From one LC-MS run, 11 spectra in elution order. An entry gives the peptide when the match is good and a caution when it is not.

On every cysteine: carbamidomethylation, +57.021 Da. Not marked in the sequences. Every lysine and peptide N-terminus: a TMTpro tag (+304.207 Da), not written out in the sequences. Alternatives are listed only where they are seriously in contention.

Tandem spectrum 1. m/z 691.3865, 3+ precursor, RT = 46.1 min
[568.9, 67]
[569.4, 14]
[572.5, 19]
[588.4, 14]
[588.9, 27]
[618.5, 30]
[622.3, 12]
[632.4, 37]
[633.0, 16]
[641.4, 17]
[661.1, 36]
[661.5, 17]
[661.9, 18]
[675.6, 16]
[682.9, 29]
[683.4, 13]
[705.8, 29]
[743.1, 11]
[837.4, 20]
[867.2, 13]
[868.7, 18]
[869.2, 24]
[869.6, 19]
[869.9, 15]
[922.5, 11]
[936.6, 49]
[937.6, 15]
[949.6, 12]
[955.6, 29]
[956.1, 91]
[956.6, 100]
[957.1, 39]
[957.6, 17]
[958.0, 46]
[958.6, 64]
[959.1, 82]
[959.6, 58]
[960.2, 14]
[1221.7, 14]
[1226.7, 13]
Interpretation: GVQKDVSQSSICR (99%)
Mass error: +1.7 ppm
Explained peaks: 568.9 [b5++]; 936.6 [y8+]; 618.5 [b6++]; 837.4 [y7+]; 869.6 [b11++]; 937.6 [y8+ M+1]; 949.6 [b12++]; 622.3 [y5+]

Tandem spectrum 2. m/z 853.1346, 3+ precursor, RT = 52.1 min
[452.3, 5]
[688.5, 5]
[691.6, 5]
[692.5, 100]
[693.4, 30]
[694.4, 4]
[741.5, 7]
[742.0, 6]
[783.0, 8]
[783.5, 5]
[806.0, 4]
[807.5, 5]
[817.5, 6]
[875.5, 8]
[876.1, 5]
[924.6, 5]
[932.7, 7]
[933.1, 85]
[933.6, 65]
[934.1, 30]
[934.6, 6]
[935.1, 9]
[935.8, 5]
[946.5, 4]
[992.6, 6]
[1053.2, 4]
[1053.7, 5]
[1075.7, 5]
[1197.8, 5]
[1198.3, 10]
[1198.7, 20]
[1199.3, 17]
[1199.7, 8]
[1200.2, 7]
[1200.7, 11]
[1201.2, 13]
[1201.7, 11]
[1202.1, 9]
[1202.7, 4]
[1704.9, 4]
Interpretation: FHVEEEGKGQDPSGK picked at isotope +1 (99%)
Explained peaks: 692.5 [y4+]; 933.1 [b11++]; 693.4 [y4+ M+1]; 875.5 [b10++]; 783.0 [b8++]; 741.5 [y9++]; 817.5 [b4+]; 992.6 [y7+]; 452.3 [b1+]; 807.5 [y5+]; 1075.7 [b6+]; 688.5 [b3+]; 946.5 [b5+]; 1053.2 [y14++]; 806.0 [y10++]

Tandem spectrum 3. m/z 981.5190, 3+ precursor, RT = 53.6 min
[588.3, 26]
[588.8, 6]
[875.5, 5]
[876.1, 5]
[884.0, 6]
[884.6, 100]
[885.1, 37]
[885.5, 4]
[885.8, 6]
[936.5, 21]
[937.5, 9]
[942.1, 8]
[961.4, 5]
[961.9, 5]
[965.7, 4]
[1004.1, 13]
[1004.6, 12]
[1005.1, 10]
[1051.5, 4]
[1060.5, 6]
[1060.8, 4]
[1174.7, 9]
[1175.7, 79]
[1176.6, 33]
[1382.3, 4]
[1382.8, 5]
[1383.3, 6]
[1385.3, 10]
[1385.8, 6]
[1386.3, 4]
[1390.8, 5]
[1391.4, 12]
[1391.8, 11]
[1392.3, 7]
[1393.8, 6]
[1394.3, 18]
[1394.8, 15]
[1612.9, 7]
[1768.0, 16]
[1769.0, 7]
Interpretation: RLHYGEN[Deamidated]GVQKDVSQSSICR (60%)
Explained peaks: 884.6 [y13++]; 1175.7 [b7+]; 1176.6 [b7+ M+1]; 588.3 [b7++]; 936.5 [y8+]; 1768.0 [y13+]; 1004.1 [b12++]; 937.5 [y8+ M+1]; 942.1 [y14++]; 1769.0 [y13+ M+1]; 1060.5 [b6+]; 875.5 [y13-H2O++]; 1051.5 [y9+]

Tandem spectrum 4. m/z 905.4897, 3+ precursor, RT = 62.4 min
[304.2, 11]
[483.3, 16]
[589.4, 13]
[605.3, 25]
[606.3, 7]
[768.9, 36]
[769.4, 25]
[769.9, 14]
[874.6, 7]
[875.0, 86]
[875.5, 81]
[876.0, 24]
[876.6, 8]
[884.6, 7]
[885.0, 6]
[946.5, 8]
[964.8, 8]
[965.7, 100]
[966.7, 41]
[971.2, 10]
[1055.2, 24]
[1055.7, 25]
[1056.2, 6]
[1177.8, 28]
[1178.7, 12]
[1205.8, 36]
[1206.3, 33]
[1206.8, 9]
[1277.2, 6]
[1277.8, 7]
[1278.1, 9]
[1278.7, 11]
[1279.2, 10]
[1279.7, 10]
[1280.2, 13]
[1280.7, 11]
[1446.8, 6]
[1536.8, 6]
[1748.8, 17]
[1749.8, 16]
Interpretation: IKDPDASKPEDWDER picked at isotope +1 (40%)
Explained peaks: 965.7 [b3+]; 875.0 [y12++]; 966.7 [b3+ M+1]; 768.9 [y10++]; 1205.8 [b13++]; 1177.8 [b5+]; 605.3 [y4+]; 1055.2 [b11++]; 1748.8 [y12+]; 1749.8 [y12+ M+1]; 483.3 [b3++]; 589.4 [b5++]; 1178.7 [b5+ M+1]; 304.2 [y2+]; 946.5 [y7+]; 606.3 [y4+ M+1]; 884.6 [b8++]; 1536.8 [y10+]

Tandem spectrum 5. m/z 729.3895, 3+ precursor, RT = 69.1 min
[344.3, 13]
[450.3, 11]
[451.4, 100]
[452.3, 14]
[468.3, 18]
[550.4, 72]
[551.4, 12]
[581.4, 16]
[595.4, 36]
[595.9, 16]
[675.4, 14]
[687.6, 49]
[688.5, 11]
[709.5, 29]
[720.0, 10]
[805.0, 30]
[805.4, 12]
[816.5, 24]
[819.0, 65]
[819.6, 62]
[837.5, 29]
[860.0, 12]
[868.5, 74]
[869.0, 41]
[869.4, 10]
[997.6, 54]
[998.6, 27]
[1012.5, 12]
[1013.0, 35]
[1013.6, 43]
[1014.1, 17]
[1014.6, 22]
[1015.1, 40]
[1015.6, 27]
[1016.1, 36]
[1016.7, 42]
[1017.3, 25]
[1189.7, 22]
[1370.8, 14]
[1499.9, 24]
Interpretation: YLQQCPFEEHVK (99%)
Mass error: -0.9 ppm
Explained peaks: 451.4 [y1+]; 868.5 [b11++]; 550.4 [y2+]; 819.0 [b10++]; 997.6 [b5+]; 687.6 [y3+]; 595.4 [y7++]; 709.5 [b3+]; 837.5 [b4+]; 998.6 [b5+ M+1]; 816.5 [y4+]; 1499.9 [b9+]; 1189.7 [y7+]; 468.3 [b1+]; 581.4 [b2+]; 1370.8 [b8+]; 452.3 [y1+ M+1]; 675.4 [y8++]; 344.3 [y3++]; 551.4 [y2+ M+1]; 688.5 [y3+ M+1]

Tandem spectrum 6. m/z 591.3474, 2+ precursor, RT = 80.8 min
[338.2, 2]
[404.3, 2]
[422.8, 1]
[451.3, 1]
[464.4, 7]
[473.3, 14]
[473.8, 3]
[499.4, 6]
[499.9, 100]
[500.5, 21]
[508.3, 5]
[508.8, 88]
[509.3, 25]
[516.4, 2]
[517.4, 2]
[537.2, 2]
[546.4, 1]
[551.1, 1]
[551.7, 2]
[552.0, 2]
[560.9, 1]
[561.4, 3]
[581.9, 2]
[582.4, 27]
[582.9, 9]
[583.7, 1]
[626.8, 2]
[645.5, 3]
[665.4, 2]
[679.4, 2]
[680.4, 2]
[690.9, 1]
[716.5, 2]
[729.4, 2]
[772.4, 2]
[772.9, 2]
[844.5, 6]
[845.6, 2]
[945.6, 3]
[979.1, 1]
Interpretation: VIQAQTAF (90%)
Mass error: +2.2 ppm
Explained peaks: 582.4 [precursor-H2O++]; 500.5 [b2-NH3+]; 499.4 [b2-H2O+]; 844.5 [b5+]; 945.6 [b6+]; 645.5 [b3+]; 517.4 [b2+]; 845.6 [b5+ M+1]

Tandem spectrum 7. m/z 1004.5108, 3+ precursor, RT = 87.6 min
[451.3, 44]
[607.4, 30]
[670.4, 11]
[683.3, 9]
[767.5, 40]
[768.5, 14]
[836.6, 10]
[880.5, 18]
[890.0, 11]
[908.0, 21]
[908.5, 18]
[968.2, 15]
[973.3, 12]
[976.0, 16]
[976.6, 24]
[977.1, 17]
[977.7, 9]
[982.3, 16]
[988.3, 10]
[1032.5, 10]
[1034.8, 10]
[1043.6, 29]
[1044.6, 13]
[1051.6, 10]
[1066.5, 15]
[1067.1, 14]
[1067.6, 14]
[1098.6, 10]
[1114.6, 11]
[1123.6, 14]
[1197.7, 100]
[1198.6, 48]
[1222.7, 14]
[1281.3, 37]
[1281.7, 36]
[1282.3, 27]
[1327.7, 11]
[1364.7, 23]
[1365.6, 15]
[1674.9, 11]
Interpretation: TYNTN[Deamidated]AQVPDSAGTATAYLCGVK (40%); else TYNTNAQ[Deamidated]VPDSAGTATAYLCGVK (30%); else TYN[Deamidated]TNAQVPDSAGTATAYLCGVK (10%)
The doubt is over which residue is modified.
Explained peaks (top candidate): 1197.7 [b8+]; 1198.6 [b8+ M+1]; 451.3 [y1+]; 767.5 [y4+]; 1281.3 [b22++]; 607.4 [y3+]; 1043.6 [y6+]; 908.0 [y15++]; 880.5 [y5+]; 976.0 [b17-H2O++]; 1066.5 [b18++]; 768.5 [y4+ M+1]; 1044.6 [y6+ M+1]; 890.0 [b15-H2O++]; 1114.6 [y7+]; 1098.6 [b7+]; 683.3 [b3+]

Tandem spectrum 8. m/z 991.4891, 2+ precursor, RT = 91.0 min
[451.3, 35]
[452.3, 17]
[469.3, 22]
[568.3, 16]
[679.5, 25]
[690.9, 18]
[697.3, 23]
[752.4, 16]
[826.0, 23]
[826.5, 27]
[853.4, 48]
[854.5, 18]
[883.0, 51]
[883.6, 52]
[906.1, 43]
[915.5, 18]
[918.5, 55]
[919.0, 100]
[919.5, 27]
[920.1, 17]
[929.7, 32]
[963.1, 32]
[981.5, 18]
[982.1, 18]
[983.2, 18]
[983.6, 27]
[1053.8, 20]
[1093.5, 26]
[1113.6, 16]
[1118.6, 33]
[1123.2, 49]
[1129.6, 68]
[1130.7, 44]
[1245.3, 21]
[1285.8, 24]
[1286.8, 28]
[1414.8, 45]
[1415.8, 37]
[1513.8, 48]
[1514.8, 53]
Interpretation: FNWYVDGVEVHNAQ (99%)
Mass error: -0.9 ppm
Explained peaks: 1129.6 [b6+]; 918.5 [b13++]; 1514.8 [b10+ M+1]; 883.0 [b12++]; 853.4 [y8+]; 1513.8 [b10+]; 1414.8 [b9+]; 1130.7 [b6+ M+1]; 1415.8 [b9+ M+1]; 451.3 [y4-H2O+]; 1285.8 [b8+]; 697.3 [y6+]; 826.0 [b11++]; 469.3 [y4+]; 915.5 [b4+]; 854.5 [y8+ M+1]; 568.3 [y5+]; 752.4 [b3+]

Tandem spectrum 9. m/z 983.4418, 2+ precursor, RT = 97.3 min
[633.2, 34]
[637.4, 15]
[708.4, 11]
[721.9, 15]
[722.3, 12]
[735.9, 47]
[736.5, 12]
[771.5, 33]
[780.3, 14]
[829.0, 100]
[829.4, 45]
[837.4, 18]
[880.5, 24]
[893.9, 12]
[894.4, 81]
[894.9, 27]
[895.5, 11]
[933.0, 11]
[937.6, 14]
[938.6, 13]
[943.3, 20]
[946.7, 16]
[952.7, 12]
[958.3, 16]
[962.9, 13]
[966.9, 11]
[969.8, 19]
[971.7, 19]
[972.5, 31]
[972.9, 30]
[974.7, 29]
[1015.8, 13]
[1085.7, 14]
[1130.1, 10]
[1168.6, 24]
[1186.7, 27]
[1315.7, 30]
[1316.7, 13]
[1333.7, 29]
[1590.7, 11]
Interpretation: AFNAETFTFHADMC (99%)
Mass error: -1.6 ppm
Explained peaks: 829.0 [b12++]; 894.4 [b13++]; 735.9 [b10++]; 633.2 [y5+]; 771.5 [b11++]; 1315.7 [b9-H2O+]; 1333.7 [b9+]; 974.7 [precursor-H2O++]; 1186.7 [b8+]; 1168.6 [b8-H2O+]; 837.4 [b5+]; 637.4 [b3+]; 780.3 [y6+]; 1085.7 [b7+]; 722.3 [y12++]; 708.4 [b4+]; 1590.7 [y13+]

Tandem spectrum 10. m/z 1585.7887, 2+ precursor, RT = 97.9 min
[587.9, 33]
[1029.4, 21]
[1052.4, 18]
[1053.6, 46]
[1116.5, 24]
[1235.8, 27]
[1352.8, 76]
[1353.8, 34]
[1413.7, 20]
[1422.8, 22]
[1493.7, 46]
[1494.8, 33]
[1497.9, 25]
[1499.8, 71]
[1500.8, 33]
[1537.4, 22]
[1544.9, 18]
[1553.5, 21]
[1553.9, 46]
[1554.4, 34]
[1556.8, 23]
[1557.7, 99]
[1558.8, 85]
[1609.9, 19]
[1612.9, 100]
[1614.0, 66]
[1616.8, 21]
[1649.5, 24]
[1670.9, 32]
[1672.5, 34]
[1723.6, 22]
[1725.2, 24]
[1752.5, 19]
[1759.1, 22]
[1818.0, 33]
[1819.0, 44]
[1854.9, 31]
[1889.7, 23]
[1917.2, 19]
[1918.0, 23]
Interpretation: AQGFTEDSIVFLPQTDKCM[Oxidation]TEQ picked at isotope +1 (90%)
Explained peaks: 1612.9 [b12+]; 1557.7 [y10+]; 1558.8 [y10+ M+1]; 1352.8 [b10+]; 1499.8 [b11+]; 1614.0 [b12+ M+1]; 1053.6 [b7+]; 1819.0 [y12+ M+1]; 1353.8 [b10+ M+1]; 1500.8 [b11+ M+1]; 1818.0 [y12+]; 1670.9 [y11+]; 1235.8 [b9-H2O+]; 1116.5 [y6+]; 1918.0 [y13+ M+1]; 1917.2 [y13+]

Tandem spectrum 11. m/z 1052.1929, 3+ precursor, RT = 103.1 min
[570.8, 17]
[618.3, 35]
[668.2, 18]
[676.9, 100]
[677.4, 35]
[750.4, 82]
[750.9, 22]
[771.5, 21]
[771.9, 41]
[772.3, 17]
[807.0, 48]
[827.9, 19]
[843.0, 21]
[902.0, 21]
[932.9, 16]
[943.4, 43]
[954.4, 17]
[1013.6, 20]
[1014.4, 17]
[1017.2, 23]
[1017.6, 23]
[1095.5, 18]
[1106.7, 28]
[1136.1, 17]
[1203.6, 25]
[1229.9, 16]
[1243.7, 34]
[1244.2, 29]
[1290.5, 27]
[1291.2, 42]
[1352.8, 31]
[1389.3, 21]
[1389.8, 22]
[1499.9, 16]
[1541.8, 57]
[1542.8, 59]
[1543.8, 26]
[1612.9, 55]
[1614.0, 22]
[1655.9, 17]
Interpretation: AQGFTEDSIVFLPQTDKCMTEQ picked at isotope +1 (35%); else AQGFTEDSIVFLPQTDKCMTEQ[Deamidated] (25%); else AQGFTEDSIVFLPQ[Deamidated]TDKCMTEQ (20%)
Explained peaks (top candidate): 676.9 [b10++]; 750.4 [b11++]; 1542.8 [y10+ M+1]; 1541.8 [y10+]; 1612.9 [b12+]; 807.0 [b12++]; 1243.7 [b17++]; 1352.8 [b10+]; 1614.0 [b12+ M+1]; 771.5 [y10++]; 1389.3 [b19++]; 827.9 [y11++]; 668.2 [y5+]; 1499.9 [b11+]

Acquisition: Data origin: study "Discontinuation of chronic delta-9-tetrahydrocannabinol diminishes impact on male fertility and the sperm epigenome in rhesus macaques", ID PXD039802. In terms of species, the sample is from Macaca mulatta. Seminal fluid proteins digested on S-Trap micro with trypsin, labelled with TMTpro 18-plex in two plexes with pooled references; 2D reversed-phase fractionation (20 fractions), 140-min LC, Orbitrap Fusion SPS-MS3. Experimental condition: run type: fraction series; material: seminal fluid; mixed conditions: pre-THC, moderate THC, heavy THC and post-discontinuation samples plus pooled reference. enzyme=trypsin. Mass spectrometer used: Orbitrap Fusion. Low-resolution MS/MS; allow 0.5 m/z on fragment masses.